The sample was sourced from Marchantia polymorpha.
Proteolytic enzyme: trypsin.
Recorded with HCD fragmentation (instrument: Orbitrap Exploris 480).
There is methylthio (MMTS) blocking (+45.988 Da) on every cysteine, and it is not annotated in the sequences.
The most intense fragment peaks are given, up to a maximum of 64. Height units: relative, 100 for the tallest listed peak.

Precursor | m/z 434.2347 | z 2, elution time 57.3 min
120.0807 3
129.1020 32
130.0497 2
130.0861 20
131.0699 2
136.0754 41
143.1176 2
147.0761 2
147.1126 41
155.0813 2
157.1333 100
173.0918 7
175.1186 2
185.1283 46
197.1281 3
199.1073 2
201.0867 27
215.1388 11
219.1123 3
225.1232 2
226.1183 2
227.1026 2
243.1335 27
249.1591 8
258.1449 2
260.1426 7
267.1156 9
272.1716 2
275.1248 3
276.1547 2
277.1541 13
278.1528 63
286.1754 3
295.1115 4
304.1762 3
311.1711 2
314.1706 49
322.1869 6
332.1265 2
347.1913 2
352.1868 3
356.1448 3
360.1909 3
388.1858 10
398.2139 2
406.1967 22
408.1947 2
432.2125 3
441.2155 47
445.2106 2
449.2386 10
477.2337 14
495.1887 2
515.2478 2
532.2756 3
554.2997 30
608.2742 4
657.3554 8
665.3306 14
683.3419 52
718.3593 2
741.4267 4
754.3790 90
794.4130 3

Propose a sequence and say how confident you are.
LAELYMK [0.99]

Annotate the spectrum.
147.1126 = y1 +K, 278.1528 = y2 +M, 441.2155 = y3 +Y, 554.2997 = y4 +L, 683.3419 = y5 +E, 754.3790 = y6 +A, 185.1283 = b2 +LA, 314.1706 = b3 +E, 129.1020 = y1-H2O, 130.0861 = y1-NH3, 260.1426 = y2-H2O, 665.3306 = y5-H2O, 157.1333 = a2, 286.1754 = a3, 173.0918 = int AE-CO, 201.0867 = int AE, 215.1388 = int EL-CO, 225.1232 = int EL-H2O, 243.1335 = int EL, 249.1591 = int LY-CO, 267.1156 = int YM-CO, 277.1541 = int LY, 295.1115 = int YM, 388.1858 = int ELY-H2O, 406.1967 = int ELY, 408.1947 = int LYM, 477.2337 = int AELY, 136.0754 = immonium Y

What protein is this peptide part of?
MalT-like TPR region domain-containing protein (MARPO_0056s0120, A0A2R6WUZ1), residues 145 to 151.

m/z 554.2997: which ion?
The peak at m/z 554.2997 is the ion y4, which here means the last 4 residues (LYMK), charge 1+.

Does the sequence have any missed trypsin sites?
Count: 0.

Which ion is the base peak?
The ion a2 accounts for m/z 157.1333: the first 2 residues (LA), charge 1+, minus CO.